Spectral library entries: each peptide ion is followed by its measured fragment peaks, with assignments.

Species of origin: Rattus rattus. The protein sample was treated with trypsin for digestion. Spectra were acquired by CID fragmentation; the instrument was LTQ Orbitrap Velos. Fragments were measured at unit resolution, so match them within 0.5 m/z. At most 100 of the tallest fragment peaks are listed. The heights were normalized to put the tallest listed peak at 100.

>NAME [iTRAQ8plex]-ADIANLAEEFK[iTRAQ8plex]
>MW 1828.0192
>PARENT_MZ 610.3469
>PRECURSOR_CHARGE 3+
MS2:
201.15 / 8.05, 203.26 / 2.38
205.30 / 1.77, 219.21 / 5.51
221.20 / 3.85, 223.21 / 1.55
241.14 / 2.61, 251.07 / 1.72
259.18 / 5.55, 267.07 / 6.55
281.13 / 2.46, 299.92 / 2.80 "y2 2+"
305.33 / 3.36, 330.18 / 4.89
338.25 / 2.01, 355.20 / 27.76
376.35 / 3.61 "b1", 388.41 / 2.11
395.46 / 5.11 "b5 2+", 401.14 / 1.19
415.20 / 1.55, 418.47 / 1.18
419.77 / 4.03, 420.51 / 1.46
428.66 / 3.12, 429.42 / 1.78
437.78 / 1.65, 443.14 / 2.83
450.53 / 4.88, 451.57 / 100.00 "y1 or b6 2+"
452.37 / 21.20, 455.52 / 1.26
464.53 / 3.47 "y5 2+", 478.70 / 3.01
486.74 / 1.94, 487.47 / 37.92 "b7 2+"
488.40 / 1.81, 489.25 / 1.26
491.29 / 9.25 "b2", 492.32 / 1.57 "b2 isotope"
499.33 / 1.59, 522.54 / 3.61
531.39 / 1.24, 543.45 / 4.26
551.77 / 14.25 "b8 2+", 552.38 / 6.67
557.29 / 2.01, 563.37 / 1.22
575.35 / 1.98, 576.38 / 1.49
577.62 / 1.39, 580.26 / 3.92
581.49 / 1.35, 616.52 / 20.26 "b9 2+"
617.40 / 1.84, 628.29 / 1.89
638.34 / 1.47, 655.04 / 1.38
675.52 / 10.42 "b4", 676.49 / 3.08 "b4 isotope"
690.10 / 7.89 "b10 2+", 691.10 / 1.39
705.11 / 1.83, 709.47 / 4.08 "y3-H2O"
710.50 / 1.77 "y3-H2O isotope", 726.55 / 1.41
727.51 / 25.54 "y3", 728.51 / 5.91 "y3 isotope"
761.70 / 1.26, 763.18 / 30.27
764.02 / 4.72, 788.48 / 2.11
789.51 / 31.84 "b5", 790.50 / 9.93 "b5 isotope"
797.12 / 2.21, 804.21 / 6.60
805.19 / 11.56, 806.19 / 22.39
807.03 / 2.71, 820.63 / 1.33
838.51 / 3.61 "y4-H2O", 839.44 / 1.25 "y4-H2O isotope"
855.57 / 1.25, 856.54 / 23.46 "y4"
857.52 / 9.16 "y4 isotope", 881.13 / 1.25
901.70 / 1.51, 902.61 / 23.16 "b6"
903.61 / 7.12 "b6 isotope", 904.57 / 1.53
909.58 / 1.47, 927.57 / 8.37 "y5"
928.55 / 3.84 "y5 isotope", 973.63 / 21.11 "b7"
974.62 / 8.18 "b7 isotope", 1102.65 / 4.35 "b8"
1103.61 / 2.29 "b8 isotope", 1231.64 / 5.46 "b9"
1232.63 / 2.86 "b9 isotope", 1395.79 / 1.53
Posterior probability: 0.99

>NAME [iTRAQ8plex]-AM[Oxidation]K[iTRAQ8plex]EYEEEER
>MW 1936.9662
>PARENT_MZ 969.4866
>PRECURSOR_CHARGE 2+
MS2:
304.25 / 1.79, 375.32 / 1.07
429.16 / 1.17, 433.39 / 1.86
562.19 / 3.91 "y4", 580.34 / 3.36
581.48 / 4.89, 678.43 / 1.08
691.31 / 1.78, 776.49 / 1.81
777.36 / 1.08, 785.61 / 1.00
818.20 / 1.72, 820.71 / 1.26
827.55 / 5.84, 828.67 / 6.22
829.62 / 1.28, 837.73 / 1.63
846.03 / 1.04, 854.45 / 5.97 "y6"
855.39 / 4.91, 858.58 / 3.51
859.60 / 3.87, 860.54 / 4.52
888.64 / 2.06, 891.66 / 1.64
897.86 / 1.68, 902.56 / 1.50
928.67 / 3.73, 933.05 / 1.54
933.71 / 1.16, 934.85 / 1.56
937.72 / 100.00 "b3-H2O", 938.66 / 9.04
939.86 / 3.62, 1020.59 / 3.01
1084.63 / 1.14, 1280.55 / 1.01
1312.81 / 2.45, 1352.67 / 1.27
1414.85 / 1.19, 1415.60 / 1.69
1416.64 / 1.52, 1498.69 / 3.61
1499.79 / 1.14, 1506.85 / 1.22
1509.48 / 1.06, 1562.75 / 1.09
1569.78 / 10.57, 1570.80 / 11.51
1571.74 / 5.01, 1616.82 / 1.70
1633.81 / 6.52, 1634.80 / 7.62 "b8"
1635.77 / 2.53 "b8 isotope", 1655.81 / 2.64
1656.65 / 2.08, 1699.72 / 2.82
1700.90 / 3.11, 1712.96 / 1.36
1713.72 / 1.33, 1716.18 / 1.06
1718.08 / 1.86, 1719.85 / 2.10
1729.86 / 2.08, 1763.90 / 3.20 "b9"
1776.88 / 1.35
Posterior probability: 0.99

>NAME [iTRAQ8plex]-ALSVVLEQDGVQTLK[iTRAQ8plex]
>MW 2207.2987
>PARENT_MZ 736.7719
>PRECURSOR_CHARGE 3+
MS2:
219.21 / 5.55, 305.38 / 4.41
376.39 / 5.02 "b1", 379.69 / 3.83
383.82 / 7.50, 388.27 / 11.69
389.13 / 4.15, 440.50 / 3.55
444.59 / 4.69, 450.52 / 4.71
451.42 / 100.00 "y1", 452.41 / 13.02 "y1 isotope"
489.41 / 8.80 "b2", 508.54 / 13.59
509.48 / 3.99, 518.32 / 4.37
543.25 / 5.23, 564.48 / 37.40 "y2"
565.46 / 9.14 "y2 isotope", 566.43 / 6.71
576.50 / 6.15 "b3", 596.66 / 5.03
614.51 / 3.63, 621.37 / 8.81 "b9-H2O 2+"
622.30 / 4.56, 630.64 / 6.06 "b9 2+"
640.88 / 6.86, 642.47 / 5.79
647.56 / 4.46, 650.05 / 6.10
657.55 / 5.26 "b4-H2O", 659.15 / 30.91 "b10 2+"
660.04 / 4.53, 664.73 / 3.70
665.57 / 41.46 "y3", 666.57 / 9.81 "y3 isotope"
675.54 / 18.95 "b4", 676.62 / 5.66 "b4 isotope"
680.62 / 4.65, 685.68 / 4.71
690.01 / 9.34, 694.72 / 10.52
695.57 / 4.29, 699.73 / 4.59
701.77 / 14.78, 708.37 / 12.14 "b11 2+"
709.15 / 9.39, 758.61 / 11.84 "y11-H2O 2+"
765.61 / 3.98, 766.56 / 31.18
767.54 / 7.42, 772.71 / 4.00 "b12 2+"
773.80 / 4.72, 774.67 / 46.88 "b5"
775.62 / 28.71, 776.60 / 18.64
777.64 / 6.49, 792.72 / 3.71
793.65 / 48.54 "y4", 794.63 / 16.35 "y4 isotope"
795.69 / 4.10, 805.12 / 6.00
814.26 / 43.95 "b13-H2O 2+", 815.11 / 7.66
823.25 / 53.17 "b13 2+", 824.14 / 10.97
851.66 / 4.71, 861.81 / 3.91
870.75 / 47.09 "b14-H2O 2+", 871.65 / 13.61
879.76 / 5.19 "b14 2+", 886.92 / 4.70
887.72 / 31.37 "b6", 888.72 / 13.12 "b6 isotope"
892.76 / 3.47 "y5", 931.67 / 3.70 "y6-H2O"
943.77 / 3.92, 944.70 / 4.12
949.69 / 10.02 "y6", 950.72 / 3.50 "y6 isotope"
952.91 / 38.55, 953.75 / 9.77
960.71 / 15.62, 987.30 / 3.49
993.91 / 4.54, 994.93 / 13.00
995.85 / 22.35, 996.71 / 7.17
1016.71 / 23.96 "b7", 1017.71 / 11.72 "b7 isotope"
1034.21 / 19.53, 1064.67 / 4.41 "y7"
1065.69 / 3.48 "y7 isotope", 1090.77 / 14.54
1144.69 / 7.99 "b8", 1259.71 / 6.52
1316.70 / 6.90, 1317.76 / 4.62
1415.83 / 15.54 "b11", 1416.82 / 9.44 "b11 isotope"
Posterior probability: 0.99

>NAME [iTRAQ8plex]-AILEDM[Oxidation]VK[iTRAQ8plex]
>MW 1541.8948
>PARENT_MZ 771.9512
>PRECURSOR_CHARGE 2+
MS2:
304.36 / 1.33, 305.35 / 1.54
348.36 / 1.13, 375.38 / 1.85
376.36 / 17.63 "b1", 377.35 / 1.48 "b1 isotope"
451.40 / 8.73 "y1", 452.42 / 1.03 "y1 isotope"
461.41 / 2.77 "a2", 488.39 / 1.49
489.39 / 12.96 "b2", 490.36 / 2.01 "b2 isotope"
550.46 / 1.92, 571.45 / 3.48
602.51 / 8.58 "b3", 603.52 / 1.43 "b3 isotope"
633.50 / 7.40, 634.46 / 1.31
696.96 / 1.35, 697.57 / 9.42 "y3"
698.60 / 2.78 "y3 isotope", 730.92 / 3.64
731.62 / 6.49 "b4", 732.63 / 1.51 "b4 isotope"
740.18 / 100.00, 741.10 / 1.94
748.57 / 1.87, 812.57 / 3.29 "y4"
845.78 / 2.34, 846.61 / 18.07 "b5"
847.56 / 5.91 "b5 isotope", 877.59 / 2.83
878.61 / 1.43, 923.60 / 1.13
929.66 / 1.70, 941.64 / 5.59 "y5"
942.57 / 1.27 "y5 isotope", 990.69 / 6.72
991.70 / 2.09, 993.61 / 2.21 "b6"
1028.66 / 1.98, 1029.68 / 1.33
1046.79 / 1.11, 1054.70 / 8.00 "y6"
1055.71 / 3.59 "y6 isotope", 1092.66 / 4.68 "b7"
1093.60 / 2.34 "b7 isotope", 1103.74 / 4.14
1104.69 / 1.89, 1109.68 / 1.56
1110.69 / 1.18, 1156.75 / 1.00
1167.76 / 6.59 "y7", 1168.73 / 3.22 "y7 isotope"
1174.77 / 12.85, 1175.76 / 6.24
1220.76 / 1.18, 1237.70 / 1.34
1238.74 / 16.86, 1239.72 / 9.14
1258.70 / 1.85, 1259.75 / 1.44
1260.73 / 4.14, 1261.85 / 2.44
1322.72 / 2.42, 1323.70 / 1.72
1324.74 / 5.06, 1325.73 / 3.22
1334.89 / 1.05, 1396.76 / 1.35
1397.84 / 1.13, 1398.85 / 1.65
1400.82 / 1.45
Posterior probability: 0.99

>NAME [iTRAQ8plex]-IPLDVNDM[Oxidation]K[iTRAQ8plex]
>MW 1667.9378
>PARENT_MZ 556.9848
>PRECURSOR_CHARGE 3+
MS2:
201.21 / 3.07, 203.16 / 1.41
219.23 / 4.31, 221.25 / 2.49
258.22 / 1.41, 299.89 / 3.73
305.40 / 5.38, 325.37 / 1.32
326.28 / 8.31, 327.30 / 1.39
357.37 / 7.68, 372.41 / 1.99
388.40 / 2.15, 390.38 / 3.53 "a1"
397.35 / 2.18, 405.53 / 5.51
414.39 / 17.31 "y4 2+", 417.41 / 6.18
418.39 / 100.00 "b1", 419.38 / 11.83 "b1 isotope"
421.72 / 3.80, 425.39 / 3.93
446.39 / 1.44, 450.30 / 1.78
451.37 / 26.88 "y1", 452.41 / 3.60 "y1 isotope"
455.34 / 7.24, 463.93 / 10.91 "y5 2+"
469.96 / 1.08, 512.93 / 3.21
515.27 / 1.53, 521.14 / 4.46
522.05 / 2.91, 524.18 / 2.57
527.36 / 1.05, 530.03 / 16.04
594.28 / 1.03, 597.42 / 1.63
598.37 / 16.41 "y2", 599.50 / 3.64 "y2 isotope"
600.49 / 1.40, 601.47 / 4.83
608.96 / 7.90, 610.04 / 3.91
617.71 / 24.65, 618.40 / 6.77
626.56 / 69.38 "y8 2+", 627.42 / 3.71
628.48 / 8.07 "b3", 629.48 / 1.34 "b3 isotope"
636.24 / 1.69, 637.28 / 1.39
654.33 / 12.26, 655.36 / 3.30
665.48 / 1.11, 673.75 / 1.12
674.41 / 2.83, 675.08 / 2.01
683.11 / 20.47, 683.95 / 1.43
694.17 / 1.07, 695.42 / 2.23 "y3-H2O"
712.49 / 1.07, 713.46 / 14.94 "y3"
714.45 / 2.63 "y3 isotope", 716.78 / 1.94
717.69 / 2.17, 724.17 / 2.51
725.21 / 8.33, 726.18 / 11.99
742.71 / 2.66, 743.54 / 27.39 "b4"
744.53 / 7.74 "b4 isotope", 784.38 / 2.11
801.40 / 6.33, 802.42 / 2.53
809.53 / 1.72, 810.48 / 5.95 "y4-NH3"
811.48 / 1.46 "y4-NH3 isotope", 826.74 / 1.80
827.50 / 12.55 "y4", 828.52 / 3.34 "y4 isotope"
841.64 / 1.01, 842.63 / 15.37 "b5"
843.58 / 5.07 "b5 isotope", 956.67 / 4.99 "b6"
957.70 / 2.09 "b6 isotope", 1033.46 / 2.16
1071.58 / 2.69 "b7"
Posterior probability: 0.99